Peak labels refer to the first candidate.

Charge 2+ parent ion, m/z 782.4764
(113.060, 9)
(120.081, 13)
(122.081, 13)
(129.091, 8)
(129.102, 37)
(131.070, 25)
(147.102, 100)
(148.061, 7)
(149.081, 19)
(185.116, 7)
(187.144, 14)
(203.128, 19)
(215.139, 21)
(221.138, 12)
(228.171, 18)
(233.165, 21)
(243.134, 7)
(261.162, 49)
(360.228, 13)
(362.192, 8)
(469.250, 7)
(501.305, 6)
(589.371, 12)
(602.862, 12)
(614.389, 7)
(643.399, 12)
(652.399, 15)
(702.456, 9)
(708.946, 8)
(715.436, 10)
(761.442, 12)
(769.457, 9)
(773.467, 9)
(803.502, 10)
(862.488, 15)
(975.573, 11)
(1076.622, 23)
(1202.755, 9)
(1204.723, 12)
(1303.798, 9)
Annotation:
ion	m/z
b2	261.16
y10	1076.62
a2	233.17
internal TL	215.14
internal VK	228.17
y8	862.49
b12(2+)	652.40
internal TL-CO	187.14
F immonium	120.08
b3	360.23
y11(2+)	602.86
y11	1204.72
y7	761.44
b5	589.37
b12-H2O(2+)	643.40
y9	975.57
b7	803.50
b11	1202.76
p-H2O(2+)	773.47
b12	1303.80
b6	702.46
y3	362.19
b13(2+)	708.95
y1	148.06
y2-H2O	243.13
Interpretation: IFVKTLTGKTITLE (confidence 0.90)
Mods: none
Formula: C73H126N16O21
Precursor error: +6.3 ppm
Share of listed intensity explained: 55%
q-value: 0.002
Precursor neutral mass: 1562.938 Da
Residues whose order the peaks leave open: I1-F2, G8-I11

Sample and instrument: Sample source (organism): Homo sapiens. The sample: strain: HMy2.C1R transfected with HLA-B*40:02; material: B lymphoblastoid cells; extract: HLA class I-bound peptides (W6/32 immunoaffinity, acid elution). The analysis was done without digesting the sample with a protease. The mass spectrometer used was Q Exactive, with HCD as the fragmentation method.